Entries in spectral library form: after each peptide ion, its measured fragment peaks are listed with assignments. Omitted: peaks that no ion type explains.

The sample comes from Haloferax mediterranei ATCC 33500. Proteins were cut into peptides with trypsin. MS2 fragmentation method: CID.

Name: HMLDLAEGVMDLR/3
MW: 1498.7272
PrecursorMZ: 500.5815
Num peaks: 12
72.080 663 imm V
86.095 999 imm L/I
104.052 144 imm M
175.119 87 y1
269.107 111 b2
288.203 284 y2
341.168 102 b6++
494.576 78 prec-H2O+++
494.902 242 prec-NH3+++
534.271 155 y4
681.339 75 b6
690.358 94 y6
ID confidence: very high

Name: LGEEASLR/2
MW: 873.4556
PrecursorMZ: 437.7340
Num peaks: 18
86.096 999 imm L/I
143.117 88 a2
171.111 208 b2
175.120 131 y1
271.175 135 y2-NH3
288.198 56 y2
300.152 89 b3
352.680 28 y6++
375.232 173 y3
428.724 80 prec-H2O++
429.191 99 b4
446.270 260 y4
482.221 27 b5-H2O
557.300 34 y5-H2O
575.315 60 y5
700.361 88 b7
704.341 60 y6
761.374 358 y7
ID confidence: very high

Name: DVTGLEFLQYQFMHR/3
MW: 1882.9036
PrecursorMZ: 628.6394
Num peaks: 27
72.080 371 imm V
84.044 154 imm E-H2O
86.095 516 imm L/I
101.071 293 imm Q
120.081 82 imm F
136.074 198 imm Y
175.118 97 y1
187.107 999 a2
215.102 201 b2
300.156 103 int. GLE
351.163 88 y5-NH3++
355.159 56 b4-H2O
373.174 80 b4
390.198 58 int. LEF
518.261 68 int. EFLQ
590.285 111 y4
622.640 55 prec-H2O+++
622.979 94 prec-H2O+++ 13C
635.308 160 y9++
699.841 152 y10++
756.381 77 y11++
784.880 175 y12++
826.400 66 y13-H2O++
835.408 178 y13++
881.414 74 y6
986.482 57 b9-NH3
1009.459 81 y7
ID confidence: very high

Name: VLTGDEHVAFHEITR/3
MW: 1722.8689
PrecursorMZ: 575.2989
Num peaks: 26
72.080 759 imm V
74.059 120 imm T
86.096 498 imm L/I
120.082 80 imm F
175.118 102 y1
185.164 852 a2
213.160 449 b2
267.110 44 int. EH
274.104 96 int. TGD
470.899 69 y12+++
471.232 117 y12+++ 13C
504.580 154 y13+++
518.289 135 y4
555.304 42 y9++
569.289 113 prec-H2O+++
610.807 50 y10-H2O++
619.824 38 y10++
655.353 177 y5
705.838 99 y12++
734.358 60 b7-H2O
747.367 72 y13-H2O++
756.368 999 y13++
803.895 74 y14-H2O++
873.461 159 y7
972.531 72 y8
1069.515 58 b10
ID confidence: very high

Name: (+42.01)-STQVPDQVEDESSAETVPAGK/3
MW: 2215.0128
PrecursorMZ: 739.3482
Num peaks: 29
70.064 90 imm P
72.080 99 imm V
74.058 49 imm T
101.070 48 imm Q
130.049 44 b1
159.076 115 int. SA
204.134 143 y2
212.102 110 int. TQ-H2O
213.084 208 b2-H2O
230.113 292 int. TQ
275.170 53 y3
341.143 346 b3-H2O
359.155 402 b3
372.223 999 y4
440.211 210 b4-H2O
458.221 233 b4
471.292 79 y5
569.253 77 int. PDQVE
684.278 35 int. PDQVED
701.390 86 y7
772.416 62 y8
798.368 32 b7
859.444 54 y9
870.902 31 y17-H2O++
879.897 190 y17++
880.403 293 b8-NH3
946.480 75 y10
1190.548 45 y12
1319.584 58 y13
ID confidence: very high